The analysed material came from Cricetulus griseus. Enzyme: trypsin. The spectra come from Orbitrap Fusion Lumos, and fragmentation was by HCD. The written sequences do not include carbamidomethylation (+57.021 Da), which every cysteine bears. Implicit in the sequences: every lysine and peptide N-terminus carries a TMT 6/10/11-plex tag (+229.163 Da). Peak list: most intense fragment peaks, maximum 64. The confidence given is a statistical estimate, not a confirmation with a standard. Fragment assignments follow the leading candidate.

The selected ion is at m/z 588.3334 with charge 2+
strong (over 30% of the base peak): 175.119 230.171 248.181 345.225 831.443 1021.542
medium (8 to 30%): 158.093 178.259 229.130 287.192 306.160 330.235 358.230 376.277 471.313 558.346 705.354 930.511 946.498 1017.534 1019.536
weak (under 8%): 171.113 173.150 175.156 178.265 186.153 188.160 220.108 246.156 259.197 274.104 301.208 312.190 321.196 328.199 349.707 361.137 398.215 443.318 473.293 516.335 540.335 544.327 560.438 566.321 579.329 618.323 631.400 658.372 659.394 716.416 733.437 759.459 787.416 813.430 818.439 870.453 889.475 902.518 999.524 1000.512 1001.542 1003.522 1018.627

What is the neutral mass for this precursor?
1174.652 Da, from (m/z − 1.00728) × 2.

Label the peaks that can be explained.
y1 (175.119), y2 (246.156), y3 (345.225), y6 (618.323), y7 (705.354), y8 (818.439), y9 (889.475), b1 (287.192), b2 (358.230), b3 (471.313), b4 (558.346), b5 (659.394), b6 (716.416), b7 (831.443), b8 (930.511), b9 (1001.542), y1-NH3 (158.093), y2-NH3 (229.130), y3-NH3 (328.199), b4-H2O (540.335), b7-H2O (813.430), a1 (259.197), a2 (330.235), a3 (443.318), a5 (631.400), a8 (902.518), precursor-H2O^2 (579.329), internal VA (171.113), internal TGD (274.104), internal STGD (361.137), tag ion (230.171)

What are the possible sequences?
1. GAISTGDVAR (very strong)